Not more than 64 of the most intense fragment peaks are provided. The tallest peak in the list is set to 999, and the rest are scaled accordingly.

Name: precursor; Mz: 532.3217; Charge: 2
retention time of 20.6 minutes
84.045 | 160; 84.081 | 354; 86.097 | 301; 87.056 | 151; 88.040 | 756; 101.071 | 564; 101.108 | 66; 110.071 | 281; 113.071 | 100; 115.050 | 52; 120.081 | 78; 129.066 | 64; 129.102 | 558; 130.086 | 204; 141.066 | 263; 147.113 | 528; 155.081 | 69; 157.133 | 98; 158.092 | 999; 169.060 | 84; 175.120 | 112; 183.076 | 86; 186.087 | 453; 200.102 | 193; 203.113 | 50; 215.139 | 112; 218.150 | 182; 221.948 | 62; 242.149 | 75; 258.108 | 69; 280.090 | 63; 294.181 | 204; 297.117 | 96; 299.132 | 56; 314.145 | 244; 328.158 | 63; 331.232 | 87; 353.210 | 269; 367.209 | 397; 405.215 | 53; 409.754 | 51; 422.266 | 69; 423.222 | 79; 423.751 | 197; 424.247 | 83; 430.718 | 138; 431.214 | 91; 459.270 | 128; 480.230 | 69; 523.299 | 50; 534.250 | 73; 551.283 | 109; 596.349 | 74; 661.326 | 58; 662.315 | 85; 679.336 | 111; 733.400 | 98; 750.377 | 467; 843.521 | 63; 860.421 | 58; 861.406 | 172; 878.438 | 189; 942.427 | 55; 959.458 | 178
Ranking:
#1 AGRTPLHLAK: 99%
Theoretical neutral mass: 1062.6298 Da | Mass error: -0.9 ppm | Explained intensity: 35% | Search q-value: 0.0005 | Species: Homo sapiens | Stretches of unproven order: A1-G2, R3-L6
Matched peaks: y1 (147.113); y2 (218.150); y3 (331.232); b2 (129.066); b6 (596.349); b7^2+ (367.209); b8^2+ (423.751); b9^2+ (459.270); y1-H2O (129.102); y1-NH3 (130.086); a2 (101.071); immonium K-NH3 (84.081); immonium L/I (86.097); immonium K (101.108); immonium H (110.071)
Probably co-isolated: NAQAQQEFK, charge 2, m/z 532.26; its peaks: b2 (186.087); y2 (294.181); b3 (314.145); y3 (423.222); y4 (551.283); y5 (679.336); y6 (750.377); y7 (878.438)

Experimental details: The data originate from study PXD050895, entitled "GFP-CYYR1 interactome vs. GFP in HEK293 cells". Sample origin: Homo sapiens. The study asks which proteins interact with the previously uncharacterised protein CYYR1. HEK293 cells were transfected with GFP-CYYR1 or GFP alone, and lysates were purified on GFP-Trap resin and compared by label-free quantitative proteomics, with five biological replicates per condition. GFP-Trap pull-down from transfected HEK293 lysates, on-bead trypsin/LysC digestion, C18 StageTip desalting; nanoLC (50 cm C18, 91 min gradient) on Q Exactive HF-X, data-dependent top-20 HCD, label-free quantification. Conditions of this sample: strain: HEK293; material: cell lysate; extract: GFP-Trap affinity pull-down. Digest: trypsin. The measurements used Q Exactive HF-X as the mass spectrometer and HCD for fragmentation.